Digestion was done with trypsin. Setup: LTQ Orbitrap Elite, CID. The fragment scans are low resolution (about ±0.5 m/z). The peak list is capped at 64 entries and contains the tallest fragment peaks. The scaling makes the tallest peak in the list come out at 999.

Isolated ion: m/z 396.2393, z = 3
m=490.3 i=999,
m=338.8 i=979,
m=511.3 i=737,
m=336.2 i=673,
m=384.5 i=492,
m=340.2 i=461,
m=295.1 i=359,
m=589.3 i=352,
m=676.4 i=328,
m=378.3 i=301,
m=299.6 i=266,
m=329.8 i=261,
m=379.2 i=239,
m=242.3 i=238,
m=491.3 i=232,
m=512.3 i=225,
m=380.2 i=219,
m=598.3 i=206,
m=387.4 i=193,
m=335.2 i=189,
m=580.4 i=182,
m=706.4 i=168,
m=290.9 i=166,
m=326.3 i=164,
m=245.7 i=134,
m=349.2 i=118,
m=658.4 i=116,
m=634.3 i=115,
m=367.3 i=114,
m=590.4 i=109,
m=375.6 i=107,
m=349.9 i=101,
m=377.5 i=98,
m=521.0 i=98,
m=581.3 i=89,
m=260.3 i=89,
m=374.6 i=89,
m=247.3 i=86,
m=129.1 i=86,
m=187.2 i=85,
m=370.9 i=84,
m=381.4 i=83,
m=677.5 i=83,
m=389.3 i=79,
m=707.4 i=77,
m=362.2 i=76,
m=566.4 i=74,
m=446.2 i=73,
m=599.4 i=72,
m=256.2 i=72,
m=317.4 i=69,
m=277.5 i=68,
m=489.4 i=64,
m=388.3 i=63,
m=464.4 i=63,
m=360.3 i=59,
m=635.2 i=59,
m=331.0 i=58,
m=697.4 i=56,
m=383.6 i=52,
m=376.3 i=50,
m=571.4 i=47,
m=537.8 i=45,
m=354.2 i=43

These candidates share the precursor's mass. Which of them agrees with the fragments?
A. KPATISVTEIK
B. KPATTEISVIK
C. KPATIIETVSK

The answer is A. Matched b and y ions by option: 17 for A, 5 for B and 7 for C.

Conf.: near certain, 99%
Fragment ions: y(2) = 260.3, y(3) = 389.3, y(4) = 490.3, y(4)^2 = 245.7, y(5) = 589.3, y(5)^2 = 295.1, y(6) = 676.4, y(6)^2 = 338.8, b(5) = 511.3, b(5)^2 = 256.2, b(6) = 598.3, b(6)^2 = 299.6, b(7) = 697.4, b(7)^2 = 349.2, b(9)^2 = 464.4, y(1)-18 = 129.1, b(5)-18^2 = 247.3, b(6)-18 = 580.4, b(7)-18^2 = 340.2, b(10)^2 or y(10)-18^2 = 521.0, y(4)+i = 491.3, b(5)+i = 512.3, b(6)-18+i = 581.3, y(5)+i = 590.4, b(6)+i = 599.4, y(6)+i = 677.5